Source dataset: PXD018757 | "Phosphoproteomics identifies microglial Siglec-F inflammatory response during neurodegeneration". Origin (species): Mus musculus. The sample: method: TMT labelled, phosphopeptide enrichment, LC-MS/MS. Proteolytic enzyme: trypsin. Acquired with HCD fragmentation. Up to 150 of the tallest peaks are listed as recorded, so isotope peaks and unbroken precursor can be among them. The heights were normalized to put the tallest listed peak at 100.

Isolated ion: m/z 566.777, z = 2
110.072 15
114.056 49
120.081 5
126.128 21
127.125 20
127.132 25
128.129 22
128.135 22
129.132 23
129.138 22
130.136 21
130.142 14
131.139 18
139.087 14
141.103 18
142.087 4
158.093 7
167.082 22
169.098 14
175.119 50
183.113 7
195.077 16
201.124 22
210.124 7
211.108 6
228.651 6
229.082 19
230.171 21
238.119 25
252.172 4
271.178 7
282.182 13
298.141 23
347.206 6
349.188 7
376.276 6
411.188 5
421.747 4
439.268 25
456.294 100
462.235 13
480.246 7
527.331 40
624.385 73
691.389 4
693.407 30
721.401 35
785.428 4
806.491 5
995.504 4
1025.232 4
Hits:
1) (ac)-ADLS(ph)PAPALR	high
Molecular formula: C46H78N13O18P
Intensity explained: 70%
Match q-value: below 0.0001
Species: Mus musculus
Observed mass: 1131.539 Da
Matched peaks:
ion	m/z
b1+	114.056
tag reporter	126.128
tag reporter	127.125
tag reporter	127.132
tag reporter	128.129
tag reporter	128.135
tag reporter	129.132
tag reporter	129.138
tag reporter	130.136
tag reporter	130.142
tag reporter	131.139
int(PA-CO)	141.103
y1-NH3+	158.093
int(PA)	169.098
y1+	175.119
b2+	229.082
y2-NH3+	271.178
int(PAL)	282.182
y7-H3PO4++	347.206
b4-H3PO4+	411.188
y4-NH3+	439.268
y4+	456.294
y5+	527.331
y6+	624.385
y7-H3PO4+	693.407
y8-H3PO4+	806.491